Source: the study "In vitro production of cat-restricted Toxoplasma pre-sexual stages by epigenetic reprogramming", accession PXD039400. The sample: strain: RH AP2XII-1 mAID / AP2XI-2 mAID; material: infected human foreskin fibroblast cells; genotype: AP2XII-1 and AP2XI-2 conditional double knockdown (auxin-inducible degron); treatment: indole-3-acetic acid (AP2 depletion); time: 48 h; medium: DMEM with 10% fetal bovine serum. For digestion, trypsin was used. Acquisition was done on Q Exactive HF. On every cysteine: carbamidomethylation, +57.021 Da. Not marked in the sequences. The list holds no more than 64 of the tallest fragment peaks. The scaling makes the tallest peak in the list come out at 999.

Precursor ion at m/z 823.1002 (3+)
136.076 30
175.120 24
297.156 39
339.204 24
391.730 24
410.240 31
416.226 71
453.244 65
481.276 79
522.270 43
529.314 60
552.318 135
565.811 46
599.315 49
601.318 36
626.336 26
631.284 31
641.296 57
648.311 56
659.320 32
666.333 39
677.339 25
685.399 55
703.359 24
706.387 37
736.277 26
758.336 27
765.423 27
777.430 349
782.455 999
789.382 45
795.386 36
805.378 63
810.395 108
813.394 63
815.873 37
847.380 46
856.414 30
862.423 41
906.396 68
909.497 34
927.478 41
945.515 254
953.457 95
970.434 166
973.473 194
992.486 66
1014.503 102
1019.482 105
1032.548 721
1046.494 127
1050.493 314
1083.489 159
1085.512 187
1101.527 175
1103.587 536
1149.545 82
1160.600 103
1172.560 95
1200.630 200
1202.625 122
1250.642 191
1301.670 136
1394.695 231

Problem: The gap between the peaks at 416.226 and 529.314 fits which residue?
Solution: gap=113.088; residue=leucine or isoleucine (L/I); residue mass=113.084

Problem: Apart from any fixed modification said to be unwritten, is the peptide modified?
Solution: None.

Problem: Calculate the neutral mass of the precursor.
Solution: Take the m/z, subtract 1.00728, multiply what remains by 3, and you get 2466.279 Da.

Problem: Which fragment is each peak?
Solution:
ion	m/z
y8	782.455
y10	1032.548
y11	1103.587
b9	777.430
b11	945.515
y14	1394.695
y12	1250.642
b6	552.318
b5	481.276
y4	416.226
y5	529.314
y7	685.399
int. PGAPAQ	522.270
b3	297.156
b8	706.387
b4	410.240
Imm-Y	136.076
y8-NH3	765.423
y8^2	391.730
int. PQI	339.204
y1	175.120

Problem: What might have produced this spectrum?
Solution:
* APQIAAPGAPAQGSFASYPGVIGPSR (very high)